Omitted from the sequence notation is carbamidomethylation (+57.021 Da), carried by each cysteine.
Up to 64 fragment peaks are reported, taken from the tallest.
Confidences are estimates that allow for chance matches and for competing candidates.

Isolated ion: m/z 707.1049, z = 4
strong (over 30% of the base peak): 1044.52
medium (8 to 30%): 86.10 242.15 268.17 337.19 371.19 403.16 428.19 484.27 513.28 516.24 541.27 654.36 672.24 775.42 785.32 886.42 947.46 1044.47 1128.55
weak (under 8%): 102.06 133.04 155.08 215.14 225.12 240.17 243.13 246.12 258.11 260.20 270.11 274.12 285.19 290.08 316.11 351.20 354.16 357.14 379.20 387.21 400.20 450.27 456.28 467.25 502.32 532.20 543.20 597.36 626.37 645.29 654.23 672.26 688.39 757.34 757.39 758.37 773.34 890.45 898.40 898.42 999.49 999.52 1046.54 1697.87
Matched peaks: y2 +LK = 260.20, y4 +EI = 502.32, y6 +GE = 688.39, y7 +S = 775.42, y8 +D = 890.45, y9 +G = 947.46, y10 +P = 1044.52, y16 = 1697.87, b2 +LQ = 242.15, b3 +E = 371.19, b4 +I = 484.27, b5 +I = 597.36, b6 +C = 757.39, b7 +E = 886.42, b8 +I = 999.52, b9 +E = 1128.55, b2-NH3 = 225.12, b3-NH3 = 354.16, b4-NH3 = 467.25, a4 = 456.28, internal EI-CO = 215.14, internal EI = 243.13, internal IC-CO = 246.12, internal QE = 258.11, internal PGL = 268.17, internal PGD = 270.11, internal IC = 274.12, internal CE = 290.08, internal GEE = 316.11, internal PGDS = 357.14, internal IIC = 387.21, internal PGLC = 428.19, internal CEIE = 532.20, internal PGLCL = 541.27, internal PGDSGE = 543.20, internal PGLCLI = 654.36
Call: LQEIICEIEPGLCLIPGDSGEEILK
Estimated probability: 0.99
Not ruled out: n/a
PTMs: only the fixed ones; Chemical formula: C123H205N29O42S2; Error: -11.8 ppm; Explained intensity: 64%; Cleavages seen: 15 of 24; Protein match: Flagellum site-determining protein YlxH (ylxH, O25678); Protein positions: 93-117; Organism: Helicobacter pylori; Neutral mass: 2824.390 Da; Order taken from the database: L1-Q2, P10-I15, G20-E21, E22-I23, L24-K25

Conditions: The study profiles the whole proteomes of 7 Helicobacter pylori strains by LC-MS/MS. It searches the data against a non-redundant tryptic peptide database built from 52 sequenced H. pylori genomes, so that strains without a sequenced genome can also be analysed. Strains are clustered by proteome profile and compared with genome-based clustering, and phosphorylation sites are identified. Recorded for this sample: organism: Helicobacter pylori. Peptides were produced with trypsin as the protease.